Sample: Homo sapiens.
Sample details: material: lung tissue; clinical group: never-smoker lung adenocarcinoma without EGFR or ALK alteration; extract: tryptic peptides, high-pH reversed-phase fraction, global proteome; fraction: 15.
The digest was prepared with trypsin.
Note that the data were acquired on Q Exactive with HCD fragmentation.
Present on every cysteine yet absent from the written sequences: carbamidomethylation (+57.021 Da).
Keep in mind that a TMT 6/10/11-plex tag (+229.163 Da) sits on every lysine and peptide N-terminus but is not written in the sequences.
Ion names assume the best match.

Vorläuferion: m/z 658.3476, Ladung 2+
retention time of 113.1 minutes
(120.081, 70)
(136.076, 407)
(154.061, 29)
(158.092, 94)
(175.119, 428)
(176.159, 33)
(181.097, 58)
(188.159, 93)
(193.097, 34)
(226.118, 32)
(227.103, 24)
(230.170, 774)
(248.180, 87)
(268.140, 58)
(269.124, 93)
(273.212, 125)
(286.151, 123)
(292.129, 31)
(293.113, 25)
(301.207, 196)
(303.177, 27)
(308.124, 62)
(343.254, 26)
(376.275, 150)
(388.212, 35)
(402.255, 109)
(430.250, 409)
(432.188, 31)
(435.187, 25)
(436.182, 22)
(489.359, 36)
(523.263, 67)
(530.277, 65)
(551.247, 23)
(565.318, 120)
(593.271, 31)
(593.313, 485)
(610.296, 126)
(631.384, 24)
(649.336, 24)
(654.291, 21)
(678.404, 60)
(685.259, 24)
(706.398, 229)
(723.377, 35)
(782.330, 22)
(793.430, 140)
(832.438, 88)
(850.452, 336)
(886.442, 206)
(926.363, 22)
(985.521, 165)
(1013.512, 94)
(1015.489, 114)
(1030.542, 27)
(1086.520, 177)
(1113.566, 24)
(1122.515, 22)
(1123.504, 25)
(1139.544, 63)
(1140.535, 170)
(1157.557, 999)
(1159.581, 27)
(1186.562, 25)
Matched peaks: y1 = 175.119 | y2 = 303.177 | y4 = 523.263 | y5 = 610.296 | y6 = 723.377 | y7 = 886.442 | y8 = 1015.489 | b1 = 301.207 | b2 = 430.250 | b3 = 593.313 | b4 = 706.398 | b5 = 793.430 | b6 = 850.452 | b7 = 1013.512 | y1-NH3 = 158.092 | y2-NH3 = 286.151 | y5-NH3 = 593.271 | b6-H2O = 832.438 | a1 = 273.212 | a2 = 402.255 | a3 = 565.318 | a4 = 678.404 | a7 = 985.521 | precursor-H2O 2+ = 649.336 | internal YQ = 292.129 | internal EY = 293.113 | internal SGY = 308.124 | internal SGYQ = 436.182 | imm. Y = 136.076 | cleaved tag = 230.170
Best hit: AEYISGYQR [firm]
Mods: only the fixed ones
Formula: C56[13C]4H91N14[15N]O18
Share of listed intensity explained: 66%
Bonds covered: 8 of 8